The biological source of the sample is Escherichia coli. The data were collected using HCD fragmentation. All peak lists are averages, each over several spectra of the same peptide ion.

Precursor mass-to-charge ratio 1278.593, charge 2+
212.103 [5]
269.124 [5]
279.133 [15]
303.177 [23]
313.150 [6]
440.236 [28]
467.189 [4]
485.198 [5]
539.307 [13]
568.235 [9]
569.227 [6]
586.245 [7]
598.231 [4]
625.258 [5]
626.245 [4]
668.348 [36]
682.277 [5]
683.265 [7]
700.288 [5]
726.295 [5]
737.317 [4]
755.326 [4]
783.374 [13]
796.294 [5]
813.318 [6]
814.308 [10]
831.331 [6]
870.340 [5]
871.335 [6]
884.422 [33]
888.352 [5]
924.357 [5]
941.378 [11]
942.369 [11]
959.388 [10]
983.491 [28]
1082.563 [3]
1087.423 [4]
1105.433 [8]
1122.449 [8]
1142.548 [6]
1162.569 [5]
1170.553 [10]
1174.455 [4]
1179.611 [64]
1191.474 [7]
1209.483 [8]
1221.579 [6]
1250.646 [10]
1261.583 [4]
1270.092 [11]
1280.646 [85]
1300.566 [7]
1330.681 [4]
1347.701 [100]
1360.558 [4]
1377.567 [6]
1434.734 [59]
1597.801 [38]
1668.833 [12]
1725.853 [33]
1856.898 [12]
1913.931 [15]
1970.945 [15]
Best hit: DTGPNTGGMGAYSPAPVVTDEVHQR
Assignment confidence: confident
Other contenders: none in contention
PTMs: none | Monoisotopic mass: 2555.1711 Da | Explained intensity: 80% | Bonds covered: 20 of 24
Matched peaks:
  1347.701 y12
  1179.611 y10
  1434.734 y13
  1597.801 y14
  668.348 y5
  1725.853 y16
  884.422 y7
  440.236 y3
  983.491 y8
  303.177 y2
  1913.931 y18
  1970.945 y19
  783.374 y6
  539.307 y4
  1668.833 y15
  1856.898 y17
  941.378 b11-H2O
  942.369 b11-NH3
  814.308 b9-NH3
  1170.553 y23++
  959.388 b11
  1250.646 y11
  568.235 b6-H2O
  1105.433 b12-NH3
  1209.483 b13
  1122.449 b12
  1191.474 b13-H2O
  586.245 b6
  683.265 b8-NH3
  1377.567 b15
  831.331 b9
  813.318 b9-H2O
  313.150 internal PNT
  212.103 internal PN
  888.352 b10
  700.288 b8
  625.258 b7-H2O
  682.277 b8-H2O
  269.124 internal GPN
  870.340 b10-H2O
  485.198 b5
  467.189 b5-H2O
  1360.558 b15-NH3
  626.245 b7-NH3
  1330.681 y12-NH3
  1082.563 y9